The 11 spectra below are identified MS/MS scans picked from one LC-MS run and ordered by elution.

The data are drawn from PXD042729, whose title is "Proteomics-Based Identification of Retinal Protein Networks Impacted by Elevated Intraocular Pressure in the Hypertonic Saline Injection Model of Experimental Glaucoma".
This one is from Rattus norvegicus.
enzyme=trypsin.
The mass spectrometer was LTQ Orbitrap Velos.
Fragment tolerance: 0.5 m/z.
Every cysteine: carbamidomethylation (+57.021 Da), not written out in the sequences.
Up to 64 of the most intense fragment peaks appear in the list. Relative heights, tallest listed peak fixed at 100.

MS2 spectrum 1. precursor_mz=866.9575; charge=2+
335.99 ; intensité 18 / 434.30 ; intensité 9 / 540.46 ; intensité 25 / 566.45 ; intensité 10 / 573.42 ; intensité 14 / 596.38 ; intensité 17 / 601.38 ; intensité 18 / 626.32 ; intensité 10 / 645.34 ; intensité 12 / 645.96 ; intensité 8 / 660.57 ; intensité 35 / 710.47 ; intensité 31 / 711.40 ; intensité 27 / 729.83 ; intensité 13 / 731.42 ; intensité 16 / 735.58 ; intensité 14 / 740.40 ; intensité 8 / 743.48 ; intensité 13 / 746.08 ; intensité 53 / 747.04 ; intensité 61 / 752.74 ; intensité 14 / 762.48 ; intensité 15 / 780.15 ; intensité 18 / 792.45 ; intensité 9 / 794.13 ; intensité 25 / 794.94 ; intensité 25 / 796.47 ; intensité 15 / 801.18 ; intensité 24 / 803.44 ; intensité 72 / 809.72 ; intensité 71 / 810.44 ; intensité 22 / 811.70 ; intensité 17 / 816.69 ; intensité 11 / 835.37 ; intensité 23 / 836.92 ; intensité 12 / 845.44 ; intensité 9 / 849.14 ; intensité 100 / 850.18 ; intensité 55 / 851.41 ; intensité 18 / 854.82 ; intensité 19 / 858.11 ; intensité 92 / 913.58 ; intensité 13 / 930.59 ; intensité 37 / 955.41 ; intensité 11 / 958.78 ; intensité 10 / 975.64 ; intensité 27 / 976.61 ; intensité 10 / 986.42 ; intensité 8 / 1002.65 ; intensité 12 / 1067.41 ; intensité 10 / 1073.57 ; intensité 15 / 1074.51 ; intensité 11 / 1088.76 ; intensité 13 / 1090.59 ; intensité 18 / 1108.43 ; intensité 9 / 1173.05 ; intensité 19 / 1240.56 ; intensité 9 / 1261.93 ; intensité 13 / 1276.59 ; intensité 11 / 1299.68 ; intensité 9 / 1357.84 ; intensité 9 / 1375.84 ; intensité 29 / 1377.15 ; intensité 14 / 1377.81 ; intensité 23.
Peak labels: 434.30 y_4, 803.44 y_7, 975.64 y_9, 1088.76 y_10, 645.96 y_12^2, 809.72 y_15^2, 645.34 b_6, 930.59 b_9, 1299.68 b_12, 740.40 b_7-H2O, 913.58 b_9-NH3, 858.11 prec-H2O^2, 976.61 y_9 isotope
Rank 1: DKAQTTLGDLKQSAEK
Posterior probability: 99%
Close rivals: none in contention
Calculated monoisotopic mass: 1731.9003 Da | Bonds covered: 6 of 15 | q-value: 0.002

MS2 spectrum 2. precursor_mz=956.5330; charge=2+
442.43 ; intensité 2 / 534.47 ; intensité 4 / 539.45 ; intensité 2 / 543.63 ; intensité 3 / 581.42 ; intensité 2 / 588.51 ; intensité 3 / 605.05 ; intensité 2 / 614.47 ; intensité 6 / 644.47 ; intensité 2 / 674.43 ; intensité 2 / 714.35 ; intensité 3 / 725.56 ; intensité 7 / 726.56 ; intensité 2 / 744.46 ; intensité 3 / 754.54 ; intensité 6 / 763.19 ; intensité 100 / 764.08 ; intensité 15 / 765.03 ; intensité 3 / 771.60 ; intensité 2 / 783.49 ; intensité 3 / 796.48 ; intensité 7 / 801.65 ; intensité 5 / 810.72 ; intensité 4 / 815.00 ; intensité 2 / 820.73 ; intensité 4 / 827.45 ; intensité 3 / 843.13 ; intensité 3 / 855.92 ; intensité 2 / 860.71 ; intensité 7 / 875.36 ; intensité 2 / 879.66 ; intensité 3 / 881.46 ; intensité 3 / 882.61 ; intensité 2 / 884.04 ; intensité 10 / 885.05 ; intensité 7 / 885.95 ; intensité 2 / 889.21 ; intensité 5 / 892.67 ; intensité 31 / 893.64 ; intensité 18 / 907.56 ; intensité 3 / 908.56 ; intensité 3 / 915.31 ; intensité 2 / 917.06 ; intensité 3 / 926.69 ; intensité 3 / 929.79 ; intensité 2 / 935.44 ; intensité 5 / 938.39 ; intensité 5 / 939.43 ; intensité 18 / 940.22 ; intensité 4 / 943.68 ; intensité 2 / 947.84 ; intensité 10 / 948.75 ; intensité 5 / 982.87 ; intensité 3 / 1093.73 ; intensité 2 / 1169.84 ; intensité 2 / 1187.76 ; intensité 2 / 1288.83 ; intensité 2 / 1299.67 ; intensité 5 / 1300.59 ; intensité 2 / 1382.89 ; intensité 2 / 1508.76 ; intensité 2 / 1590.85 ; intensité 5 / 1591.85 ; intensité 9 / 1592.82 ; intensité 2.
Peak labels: 744.46 y_7, 1187.76 y_11, 843.13 y_16^2, 539.45 b_5, 725.56 b_7, 881.46 b_8, 763.19 b_15^2, 783.49 y_8-H2O, 1299.67 y_12-NH3, 1093.73 b_10-H2O, 947.84 prec-H2O^2, 1300.59 y_12-NH3 isotope
Rank 1: RAIVVGERTEGGALDLQK
Posterior probability: 90%
Close rivals: none in contention
Calculated monoisotopic mass: 1911.0538 Da | Bonds covered: 6 of 17 | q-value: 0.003

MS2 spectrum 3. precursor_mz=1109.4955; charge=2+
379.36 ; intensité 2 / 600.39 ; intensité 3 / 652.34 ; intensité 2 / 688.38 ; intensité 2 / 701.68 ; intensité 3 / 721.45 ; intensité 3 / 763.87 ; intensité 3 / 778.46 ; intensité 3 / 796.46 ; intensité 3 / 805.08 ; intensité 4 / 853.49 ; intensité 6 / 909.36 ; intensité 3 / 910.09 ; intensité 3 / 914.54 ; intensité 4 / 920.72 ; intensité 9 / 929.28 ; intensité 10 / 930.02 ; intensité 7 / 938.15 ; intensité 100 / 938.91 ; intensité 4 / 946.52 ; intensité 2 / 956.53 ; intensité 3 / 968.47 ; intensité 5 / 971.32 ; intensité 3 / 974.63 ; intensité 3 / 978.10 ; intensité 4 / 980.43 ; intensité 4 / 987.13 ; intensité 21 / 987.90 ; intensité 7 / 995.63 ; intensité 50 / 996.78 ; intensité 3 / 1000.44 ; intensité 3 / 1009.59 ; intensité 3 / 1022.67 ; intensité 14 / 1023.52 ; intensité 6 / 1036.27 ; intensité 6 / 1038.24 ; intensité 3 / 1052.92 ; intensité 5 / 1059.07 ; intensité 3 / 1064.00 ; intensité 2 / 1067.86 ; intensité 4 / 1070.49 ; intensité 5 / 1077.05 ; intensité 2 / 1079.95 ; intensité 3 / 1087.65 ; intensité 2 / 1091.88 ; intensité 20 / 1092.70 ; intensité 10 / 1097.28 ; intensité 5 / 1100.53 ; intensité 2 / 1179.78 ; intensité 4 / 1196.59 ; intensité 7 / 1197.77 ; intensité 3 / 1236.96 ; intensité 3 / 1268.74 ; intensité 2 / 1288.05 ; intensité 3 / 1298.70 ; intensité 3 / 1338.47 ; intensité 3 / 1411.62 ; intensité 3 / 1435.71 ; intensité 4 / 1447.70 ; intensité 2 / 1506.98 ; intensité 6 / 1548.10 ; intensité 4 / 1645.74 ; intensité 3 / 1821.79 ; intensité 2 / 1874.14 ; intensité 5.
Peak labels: 778.46 y_6, 909.36 y_7, 1411.62 y_11, 938.15 y_15^2, 995.63 y_16^2, 1052.92 y_17^2, 1196.59 b_10, 929.28 y_15-H2O^2 or y_15-NH3^2, 1022.67 y_8 or b_17^2, 1100.53 prec-H2O^2, 1197.77 b_10 isotope
Rank 1: IDDGHRLCNDLMSCVQER
Posterior probability: 90%
Close rivals: none in contention
Calculated monoisotopic mass: 2216.9725 Da | Bonds covered: 7 of 17 | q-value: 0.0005

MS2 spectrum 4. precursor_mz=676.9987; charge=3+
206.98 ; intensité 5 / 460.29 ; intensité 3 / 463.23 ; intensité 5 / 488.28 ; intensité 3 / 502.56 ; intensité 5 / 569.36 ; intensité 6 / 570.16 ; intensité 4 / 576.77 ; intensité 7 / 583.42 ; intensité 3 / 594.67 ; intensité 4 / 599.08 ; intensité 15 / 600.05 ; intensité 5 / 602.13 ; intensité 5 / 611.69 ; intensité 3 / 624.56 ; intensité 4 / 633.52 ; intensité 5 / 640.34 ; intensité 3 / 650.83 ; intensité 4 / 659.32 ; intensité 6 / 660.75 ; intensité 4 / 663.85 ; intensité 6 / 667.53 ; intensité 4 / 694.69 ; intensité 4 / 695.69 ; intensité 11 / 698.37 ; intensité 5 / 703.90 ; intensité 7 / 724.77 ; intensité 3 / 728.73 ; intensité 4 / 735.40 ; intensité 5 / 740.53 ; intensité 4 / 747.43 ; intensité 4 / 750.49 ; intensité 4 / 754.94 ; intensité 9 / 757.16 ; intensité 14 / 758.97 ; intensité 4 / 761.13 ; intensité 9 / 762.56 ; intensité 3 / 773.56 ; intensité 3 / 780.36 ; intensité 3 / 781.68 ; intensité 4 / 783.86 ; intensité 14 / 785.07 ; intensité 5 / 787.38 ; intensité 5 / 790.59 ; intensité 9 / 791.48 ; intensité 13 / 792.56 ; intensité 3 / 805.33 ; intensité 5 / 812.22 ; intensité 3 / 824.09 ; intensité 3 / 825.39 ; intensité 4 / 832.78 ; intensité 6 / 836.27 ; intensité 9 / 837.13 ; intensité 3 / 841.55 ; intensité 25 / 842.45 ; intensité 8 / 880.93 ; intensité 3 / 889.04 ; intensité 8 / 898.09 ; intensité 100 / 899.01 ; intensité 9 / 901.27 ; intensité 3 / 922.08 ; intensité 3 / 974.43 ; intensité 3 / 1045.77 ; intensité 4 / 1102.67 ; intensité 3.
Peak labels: 698.37 y_11^2, 783.86 y_13^2, 841.55 y_14^2, 898.09 y_15^2, 463.23 b_4, 889.04 y_15-H2O^2, 599.08 y_15^3 or y_9^2
Rank 1: SFLDGNPTFAHQYFEKK
Posterior probability: 90%
Close rivals: none in contention
Calculated monoisotopic mass: 2027.9741 Da | Bonds covered: 4 of 16 | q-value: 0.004

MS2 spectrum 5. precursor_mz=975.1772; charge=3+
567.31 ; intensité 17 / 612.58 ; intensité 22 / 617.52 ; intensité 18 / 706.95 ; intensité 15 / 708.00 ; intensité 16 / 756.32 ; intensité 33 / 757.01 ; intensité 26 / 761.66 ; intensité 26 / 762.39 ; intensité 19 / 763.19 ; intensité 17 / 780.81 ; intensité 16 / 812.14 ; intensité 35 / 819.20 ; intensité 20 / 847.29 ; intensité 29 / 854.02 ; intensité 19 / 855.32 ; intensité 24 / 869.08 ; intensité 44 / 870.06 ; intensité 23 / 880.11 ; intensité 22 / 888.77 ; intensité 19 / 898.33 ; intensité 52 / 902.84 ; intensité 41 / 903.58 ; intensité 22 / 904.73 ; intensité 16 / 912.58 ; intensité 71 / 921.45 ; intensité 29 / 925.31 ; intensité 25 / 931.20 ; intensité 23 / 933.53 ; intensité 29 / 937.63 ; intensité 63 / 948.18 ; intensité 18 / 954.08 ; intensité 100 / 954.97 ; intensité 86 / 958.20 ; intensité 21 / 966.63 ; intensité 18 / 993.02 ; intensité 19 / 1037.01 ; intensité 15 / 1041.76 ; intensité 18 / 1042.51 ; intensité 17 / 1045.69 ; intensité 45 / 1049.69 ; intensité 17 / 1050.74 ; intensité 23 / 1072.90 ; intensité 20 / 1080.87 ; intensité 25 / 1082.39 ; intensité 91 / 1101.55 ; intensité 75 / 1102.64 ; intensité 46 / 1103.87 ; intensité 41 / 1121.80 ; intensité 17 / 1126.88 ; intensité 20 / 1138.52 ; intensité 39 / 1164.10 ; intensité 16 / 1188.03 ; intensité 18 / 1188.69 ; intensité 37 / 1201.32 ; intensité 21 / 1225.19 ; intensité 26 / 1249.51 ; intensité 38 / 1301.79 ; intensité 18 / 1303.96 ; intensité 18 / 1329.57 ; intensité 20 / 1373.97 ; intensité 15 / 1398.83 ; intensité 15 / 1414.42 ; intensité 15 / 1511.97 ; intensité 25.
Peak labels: 761.66 y_7, 1101.55 y_10, 1188.69 y_11, 1301.79 y_12, 708.00 y_13^2, 1511.97 y_14, 756.32 y_14^2, 706.95 b_13^2, 812.14 b_15^2, 1082.39 b_20^2, 1121.80 b_21-H2O^2, 1102.64 y_10 isotope
Rank 1: DGM(+15.99)QKRPGTLSPQPLLSPQDPAALSFR
Posterior probability: 90%
Close rivals: none in contention
Calculated monoisotopic mass: 2922.5022 Da | Bonds covered: 6 of 26 | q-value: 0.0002

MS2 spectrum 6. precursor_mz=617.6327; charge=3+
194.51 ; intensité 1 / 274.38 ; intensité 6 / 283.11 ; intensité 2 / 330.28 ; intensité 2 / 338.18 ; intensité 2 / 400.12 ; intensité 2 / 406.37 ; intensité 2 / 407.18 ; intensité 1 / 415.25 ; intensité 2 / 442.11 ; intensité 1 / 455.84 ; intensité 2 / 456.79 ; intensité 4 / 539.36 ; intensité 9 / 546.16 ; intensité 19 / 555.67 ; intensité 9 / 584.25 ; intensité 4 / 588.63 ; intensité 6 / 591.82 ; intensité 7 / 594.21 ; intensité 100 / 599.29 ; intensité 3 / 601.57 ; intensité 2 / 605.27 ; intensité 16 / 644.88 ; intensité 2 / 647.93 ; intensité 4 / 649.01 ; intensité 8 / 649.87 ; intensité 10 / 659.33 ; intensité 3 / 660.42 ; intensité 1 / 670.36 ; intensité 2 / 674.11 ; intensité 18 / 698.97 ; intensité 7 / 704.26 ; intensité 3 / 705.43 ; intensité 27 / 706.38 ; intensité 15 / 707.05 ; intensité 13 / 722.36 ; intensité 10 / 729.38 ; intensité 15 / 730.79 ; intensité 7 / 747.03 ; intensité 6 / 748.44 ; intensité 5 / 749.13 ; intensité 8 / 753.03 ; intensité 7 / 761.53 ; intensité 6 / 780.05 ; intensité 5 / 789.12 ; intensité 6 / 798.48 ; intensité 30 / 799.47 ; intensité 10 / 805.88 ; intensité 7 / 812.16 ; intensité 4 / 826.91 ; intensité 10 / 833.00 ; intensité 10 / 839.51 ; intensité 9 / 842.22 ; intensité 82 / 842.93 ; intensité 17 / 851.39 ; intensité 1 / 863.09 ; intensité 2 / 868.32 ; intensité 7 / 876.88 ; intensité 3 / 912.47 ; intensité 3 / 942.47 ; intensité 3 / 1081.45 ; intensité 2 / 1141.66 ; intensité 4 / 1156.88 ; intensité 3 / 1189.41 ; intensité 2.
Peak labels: 649.01 y_11^2, 705.43 y_12^2, 798.48 y_13^2, 842.22 y_14^2, 594.21 y_15^3, 670.36 b_6, 644.88 b_12^2, 546.16 y_4-NH3, 833.00 y_14-H2O^2
Rank 1: APSWIDTGLSEMRMEK
Posterior probability: 90%
Close rivals: none in contention
Calculated monoisotopic mass: 1849.8703 Da | Bonds covered: 7 of 15 | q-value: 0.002

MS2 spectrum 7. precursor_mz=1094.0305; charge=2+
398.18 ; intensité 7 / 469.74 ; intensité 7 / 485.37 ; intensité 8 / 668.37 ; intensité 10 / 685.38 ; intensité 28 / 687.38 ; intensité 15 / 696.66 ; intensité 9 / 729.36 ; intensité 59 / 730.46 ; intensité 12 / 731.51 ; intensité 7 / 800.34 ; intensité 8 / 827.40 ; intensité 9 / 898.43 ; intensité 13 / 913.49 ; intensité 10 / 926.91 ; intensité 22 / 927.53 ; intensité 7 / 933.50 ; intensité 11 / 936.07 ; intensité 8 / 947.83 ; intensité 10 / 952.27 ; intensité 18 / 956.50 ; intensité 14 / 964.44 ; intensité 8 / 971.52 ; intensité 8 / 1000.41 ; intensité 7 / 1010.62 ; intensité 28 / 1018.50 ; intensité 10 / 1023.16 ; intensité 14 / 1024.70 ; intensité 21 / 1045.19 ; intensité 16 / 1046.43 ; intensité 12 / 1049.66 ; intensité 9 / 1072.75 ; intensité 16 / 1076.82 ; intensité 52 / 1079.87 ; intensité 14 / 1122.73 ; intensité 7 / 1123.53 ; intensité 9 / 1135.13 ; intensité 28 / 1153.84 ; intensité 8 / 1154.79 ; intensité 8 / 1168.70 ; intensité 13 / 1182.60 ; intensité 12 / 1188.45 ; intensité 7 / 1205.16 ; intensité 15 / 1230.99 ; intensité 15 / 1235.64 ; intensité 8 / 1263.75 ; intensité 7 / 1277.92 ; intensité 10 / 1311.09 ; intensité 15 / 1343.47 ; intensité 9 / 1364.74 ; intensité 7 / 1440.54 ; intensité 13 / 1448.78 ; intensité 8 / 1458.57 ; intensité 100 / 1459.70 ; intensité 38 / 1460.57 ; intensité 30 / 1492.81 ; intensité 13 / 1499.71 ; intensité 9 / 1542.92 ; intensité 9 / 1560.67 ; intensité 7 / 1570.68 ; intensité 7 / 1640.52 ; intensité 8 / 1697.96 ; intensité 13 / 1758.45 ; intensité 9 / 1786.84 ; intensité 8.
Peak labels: 729.36 y_6, 1235.64 y_10, 1364.74 y_11, 1492.81 y_12, 952.27 b_7, 1343.47 b_10, 1458.57 b_11, 827.40 y_7-NH3, 1440.54 b_11-H2O, 730.46 y_6 isotope, 1459.70 b_11 isotope
Rank 1: LYRDFQELFMDTPEVQR
Posterior probability: 90%
Close rivals: none in contention
Calculated monoisotopic mass: 2186.0466 Da | Bonds covered: 5 of 16 | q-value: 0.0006

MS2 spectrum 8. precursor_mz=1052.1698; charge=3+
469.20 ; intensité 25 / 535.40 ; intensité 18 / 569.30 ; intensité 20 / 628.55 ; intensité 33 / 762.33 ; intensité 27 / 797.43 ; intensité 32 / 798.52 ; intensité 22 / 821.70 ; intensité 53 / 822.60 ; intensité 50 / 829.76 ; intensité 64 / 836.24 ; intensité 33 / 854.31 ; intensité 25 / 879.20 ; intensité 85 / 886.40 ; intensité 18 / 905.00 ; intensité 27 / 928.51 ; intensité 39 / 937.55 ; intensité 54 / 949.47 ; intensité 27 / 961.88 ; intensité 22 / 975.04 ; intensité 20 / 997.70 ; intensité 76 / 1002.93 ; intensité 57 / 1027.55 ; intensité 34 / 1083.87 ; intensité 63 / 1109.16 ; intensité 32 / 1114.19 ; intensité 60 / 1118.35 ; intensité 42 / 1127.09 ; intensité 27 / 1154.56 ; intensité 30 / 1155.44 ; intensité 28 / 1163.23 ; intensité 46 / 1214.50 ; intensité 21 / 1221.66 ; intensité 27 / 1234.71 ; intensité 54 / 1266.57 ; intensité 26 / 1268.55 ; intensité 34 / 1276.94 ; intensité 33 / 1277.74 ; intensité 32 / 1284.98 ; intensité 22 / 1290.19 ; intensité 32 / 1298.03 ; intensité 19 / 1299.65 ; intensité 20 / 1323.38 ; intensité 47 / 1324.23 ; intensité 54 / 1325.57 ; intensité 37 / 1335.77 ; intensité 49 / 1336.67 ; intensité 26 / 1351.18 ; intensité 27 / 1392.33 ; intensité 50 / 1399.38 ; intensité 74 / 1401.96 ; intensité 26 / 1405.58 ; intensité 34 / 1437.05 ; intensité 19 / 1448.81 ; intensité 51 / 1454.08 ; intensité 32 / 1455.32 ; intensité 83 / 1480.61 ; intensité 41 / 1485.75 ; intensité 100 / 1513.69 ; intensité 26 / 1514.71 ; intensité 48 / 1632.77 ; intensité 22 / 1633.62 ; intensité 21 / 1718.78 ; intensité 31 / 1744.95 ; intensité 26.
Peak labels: 1083.87 y_9, 1154.56 y_10, 1485.75 y_13, 1632.77 y_14, 1114.19 y_19^2, 1513.69 y_26^2, 829.76 b_7, 762.33 b_13^2, 879.20 b_15^2, 1323.38 b_23^2, 928.51 b_8 or y_24^3, 1284.98 y_22^2 or y_11-NH3, 1633.62 y_14 isotope
Rank 1: KMINVQDVAECPHFSPFADELTDYVTK
Posterior probability: 90%
Close rivals: none in contention
Calculated monoisotopic mass: 3153.4787 Da | Bonds covered: 9 of 26 | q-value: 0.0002

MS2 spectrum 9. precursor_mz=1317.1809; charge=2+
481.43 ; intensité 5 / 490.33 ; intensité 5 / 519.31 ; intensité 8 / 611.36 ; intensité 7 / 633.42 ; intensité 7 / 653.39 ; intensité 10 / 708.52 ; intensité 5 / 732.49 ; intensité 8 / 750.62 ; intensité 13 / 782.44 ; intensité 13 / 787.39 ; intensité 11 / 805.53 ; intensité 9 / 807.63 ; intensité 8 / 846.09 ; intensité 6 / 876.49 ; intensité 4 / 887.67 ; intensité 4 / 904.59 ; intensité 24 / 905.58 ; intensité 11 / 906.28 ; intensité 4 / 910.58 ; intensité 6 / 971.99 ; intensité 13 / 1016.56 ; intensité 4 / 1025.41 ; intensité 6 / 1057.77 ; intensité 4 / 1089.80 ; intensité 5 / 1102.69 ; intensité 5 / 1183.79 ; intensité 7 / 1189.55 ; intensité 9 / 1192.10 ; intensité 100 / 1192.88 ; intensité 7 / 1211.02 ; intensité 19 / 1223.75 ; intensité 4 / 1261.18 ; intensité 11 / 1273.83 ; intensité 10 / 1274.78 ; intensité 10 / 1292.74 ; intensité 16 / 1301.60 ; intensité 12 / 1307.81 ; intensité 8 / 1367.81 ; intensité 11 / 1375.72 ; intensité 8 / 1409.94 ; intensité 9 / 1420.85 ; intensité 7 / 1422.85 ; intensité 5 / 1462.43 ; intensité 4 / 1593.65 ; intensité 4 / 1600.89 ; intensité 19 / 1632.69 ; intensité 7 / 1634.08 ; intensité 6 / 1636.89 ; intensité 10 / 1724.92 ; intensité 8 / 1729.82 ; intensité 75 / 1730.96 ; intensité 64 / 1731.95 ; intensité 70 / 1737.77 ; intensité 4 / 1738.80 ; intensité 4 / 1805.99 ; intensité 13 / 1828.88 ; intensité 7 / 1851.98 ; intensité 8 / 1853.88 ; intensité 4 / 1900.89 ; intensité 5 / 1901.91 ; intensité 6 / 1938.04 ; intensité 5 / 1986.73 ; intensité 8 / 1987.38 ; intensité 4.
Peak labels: 782.44 y_8, 910.58 y_9, 1057.77 y_10, 1307.81 y_12, 1420.85 y_13, 1729.82 y_16, 1828.88 y_17, 1192.10 y_24^2, 805.53 b_9, 904.59 b_10, 1851.98 b_18, 481.43 y_5-H2O, 611.36 y_6-NH3, 708.52 y_7-NH3, 787.39 b_9-H2O, 887.67 b_10-NH3, 876.49 a_10, 905.58 b_10 isotope, 1730.96 y_16 isotope
Rank 1: HNPGGPSSAVPLVLSYFQGPEAGPVR
Posterior probability: 90%
Close rivals: none in contention
Calculated monoisotopic mass: 2632.3398 Da | Bonds covered: 8 of 25 | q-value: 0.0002

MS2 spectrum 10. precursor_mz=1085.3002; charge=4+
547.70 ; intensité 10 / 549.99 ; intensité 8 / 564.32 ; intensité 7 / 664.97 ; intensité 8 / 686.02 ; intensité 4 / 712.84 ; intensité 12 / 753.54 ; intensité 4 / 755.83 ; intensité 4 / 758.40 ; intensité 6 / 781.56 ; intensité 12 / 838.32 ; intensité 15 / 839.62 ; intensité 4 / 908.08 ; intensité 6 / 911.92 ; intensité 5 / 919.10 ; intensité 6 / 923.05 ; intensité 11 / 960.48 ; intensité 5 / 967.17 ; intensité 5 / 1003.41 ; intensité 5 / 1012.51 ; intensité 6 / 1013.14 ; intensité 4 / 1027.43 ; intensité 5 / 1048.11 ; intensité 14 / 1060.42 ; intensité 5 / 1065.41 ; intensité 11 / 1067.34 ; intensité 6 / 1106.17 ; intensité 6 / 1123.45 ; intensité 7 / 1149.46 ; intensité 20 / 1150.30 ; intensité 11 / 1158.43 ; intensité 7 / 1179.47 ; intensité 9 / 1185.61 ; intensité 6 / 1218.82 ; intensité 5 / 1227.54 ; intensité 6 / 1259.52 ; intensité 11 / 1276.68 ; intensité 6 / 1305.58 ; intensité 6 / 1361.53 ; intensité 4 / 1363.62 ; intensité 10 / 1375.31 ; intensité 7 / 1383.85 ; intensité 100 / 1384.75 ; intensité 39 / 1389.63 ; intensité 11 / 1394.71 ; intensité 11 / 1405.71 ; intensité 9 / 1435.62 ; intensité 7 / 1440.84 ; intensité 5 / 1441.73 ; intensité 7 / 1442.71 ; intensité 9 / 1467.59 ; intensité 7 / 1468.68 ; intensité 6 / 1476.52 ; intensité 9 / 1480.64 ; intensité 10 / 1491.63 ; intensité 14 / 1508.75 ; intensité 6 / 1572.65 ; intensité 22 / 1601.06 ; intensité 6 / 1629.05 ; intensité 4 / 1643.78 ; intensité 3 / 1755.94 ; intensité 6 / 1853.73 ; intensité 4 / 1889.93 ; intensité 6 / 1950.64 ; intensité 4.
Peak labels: 1405.71 y_13, 781.56 y_14^2, 838.32 y_15^2, 1048.11 y_18^2, 1149.46 y_20^2, 1383.85 y_25^2, 923.05 y_25^3, 1158.43 b_11, 1572.65 b_15, 1065.41 b_21^2, 1259.52 b_24^2, 1389.63 b_26^2, 1601.06 b_30^2, 1227.54 b_12-H2O, 1441.73 b_14-H2O, 1442.71 b_14-NH3, 1012.51 b_20-H2O^2
Rank 1: AM(+15.99)AALTDHPYASLTLPDDAASDCLFLRPGLPGTTPFLLHR
Posterior probability: 90%
Close rivals: none in contention
Calculated monoisotopic mass: 4337.1613 Da | Bonds covered: 10 of 39 | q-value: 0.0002

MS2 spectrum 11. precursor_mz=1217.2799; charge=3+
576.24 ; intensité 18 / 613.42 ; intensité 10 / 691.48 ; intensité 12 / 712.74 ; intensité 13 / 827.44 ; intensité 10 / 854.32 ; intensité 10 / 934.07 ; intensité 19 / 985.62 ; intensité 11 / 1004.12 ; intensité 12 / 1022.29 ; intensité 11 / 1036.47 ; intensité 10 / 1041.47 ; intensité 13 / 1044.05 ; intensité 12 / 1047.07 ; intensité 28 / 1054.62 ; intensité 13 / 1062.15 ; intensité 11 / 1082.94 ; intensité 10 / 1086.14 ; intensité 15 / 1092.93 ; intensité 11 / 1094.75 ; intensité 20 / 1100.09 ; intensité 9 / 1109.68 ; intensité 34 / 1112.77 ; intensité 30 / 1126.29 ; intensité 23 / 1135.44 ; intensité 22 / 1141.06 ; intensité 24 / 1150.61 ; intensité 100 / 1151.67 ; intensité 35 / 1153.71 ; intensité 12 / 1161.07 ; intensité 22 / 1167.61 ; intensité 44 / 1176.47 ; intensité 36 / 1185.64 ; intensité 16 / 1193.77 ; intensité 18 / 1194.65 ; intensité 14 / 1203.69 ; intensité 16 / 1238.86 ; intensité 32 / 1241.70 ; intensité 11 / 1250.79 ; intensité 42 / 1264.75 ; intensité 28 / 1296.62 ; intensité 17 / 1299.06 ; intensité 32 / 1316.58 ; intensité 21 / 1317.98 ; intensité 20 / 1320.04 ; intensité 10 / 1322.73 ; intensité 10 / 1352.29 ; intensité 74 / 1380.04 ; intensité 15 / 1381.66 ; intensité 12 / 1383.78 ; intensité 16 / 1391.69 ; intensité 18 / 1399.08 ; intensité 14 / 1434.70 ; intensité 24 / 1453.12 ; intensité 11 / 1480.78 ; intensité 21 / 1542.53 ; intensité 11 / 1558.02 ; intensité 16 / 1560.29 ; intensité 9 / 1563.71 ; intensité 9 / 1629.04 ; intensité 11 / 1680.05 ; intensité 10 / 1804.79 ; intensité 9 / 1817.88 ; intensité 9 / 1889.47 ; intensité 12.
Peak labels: 1150.61 y_10, 1381.66 y_12, 691.48 y_12^2, 1480.78 y_13, 1047.07 y_19^2, 1167.61 y_21^2, 1238.86 y_23^2, 1352.29 y_25^2, 1316.58 b_12, 1558.02 b_14, 1135.44 b_21^2, 1250.79 b_23^2, 1299.06 b_24^2, 1094.75 y_20-H2O^2, 1680.05 y_31-H2O^2, 1241.70 b_23-H2O^2, 1036.47 b_19^2 or y_9-NH3, 1126.29 b_21-H2O^2 or y_31^3, 1151.67 y_10 isotope
Rank 1: CLGELICTLNAAKLPADTEVVCAPPTAYIDFAR
Posterior probability: 90%
Close rivals: none in contention
Calculated monoisotopic mass: 3648.7990 Da | Bonds covered: 8 of 32 | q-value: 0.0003